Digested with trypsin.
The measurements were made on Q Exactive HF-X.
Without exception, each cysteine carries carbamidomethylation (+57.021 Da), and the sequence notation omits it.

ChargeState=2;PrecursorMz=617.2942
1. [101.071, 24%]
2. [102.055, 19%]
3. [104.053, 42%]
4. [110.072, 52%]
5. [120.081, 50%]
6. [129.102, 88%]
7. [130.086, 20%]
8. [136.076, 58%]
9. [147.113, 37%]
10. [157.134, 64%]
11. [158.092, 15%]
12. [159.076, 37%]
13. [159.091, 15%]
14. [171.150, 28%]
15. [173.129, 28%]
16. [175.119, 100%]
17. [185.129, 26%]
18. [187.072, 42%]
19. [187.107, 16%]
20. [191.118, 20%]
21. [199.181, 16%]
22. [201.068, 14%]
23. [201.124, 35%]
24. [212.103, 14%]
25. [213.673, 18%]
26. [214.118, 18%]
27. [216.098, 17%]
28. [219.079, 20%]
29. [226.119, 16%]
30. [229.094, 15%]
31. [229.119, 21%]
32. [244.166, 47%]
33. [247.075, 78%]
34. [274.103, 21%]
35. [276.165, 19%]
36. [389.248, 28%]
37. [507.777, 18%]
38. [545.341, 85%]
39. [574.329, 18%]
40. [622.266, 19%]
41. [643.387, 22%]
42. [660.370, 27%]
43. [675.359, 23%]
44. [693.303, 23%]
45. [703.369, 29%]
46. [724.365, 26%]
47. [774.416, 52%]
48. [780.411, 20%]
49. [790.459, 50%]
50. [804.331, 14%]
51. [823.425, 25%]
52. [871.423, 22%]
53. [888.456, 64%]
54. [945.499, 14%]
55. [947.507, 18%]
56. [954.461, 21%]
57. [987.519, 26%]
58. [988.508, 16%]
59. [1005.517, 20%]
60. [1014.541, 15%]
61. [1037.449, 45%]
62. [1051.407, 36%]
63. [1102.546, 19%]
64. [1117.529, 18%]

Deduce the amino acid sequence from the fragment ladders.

For the precursor at m/z 617.2942 in charge state 2+, the neutral mass is 1232.574 Da.

y ladder from the C-terminus, baseline water + proton = 19.018:
y1 175.119: +156.101 = R
y2 276.165: +101.046 = T
y3 389.248: +113.083 = L/I
y? 545.341: +156.093 = possibly R, or G + V
y? 660.370: +115.029 = D
y? 774.416: +114.046 = N
y? 888.456: +114.040 = N
y? 987.519: +99.063 = V
y? 1102.546: +115.027 = D
The last y ion falls 131.04 short of MH+, which corresponds to M

Together the steps give MDVNND[156.093]LTR, with each open stretch written as its mass. L is written for L/I.

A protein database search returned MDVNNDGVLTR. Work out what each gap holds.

156.093 = GV (calculated 156.090)
Total: 1232.582 Da calculated, 1232.574 Da from the precursor.

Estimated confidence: 90%
Fragment matches: 104.053 -> imm M | 158.092 -> y1-NH3+ | 175.119 -> y1+ | 219.079 -> a2+ | 247.075 -> b2+ | 276.165 -> y2+ | 389.248 -> y3+ | 545.341 -> y5+ | 660.370 -> y6+ | 774.416 -> y7+ | 871.423 -> y8-NH3+ | 888.456 -> y8+ | 987.519 -> y9+ | 1102.546 -> y10+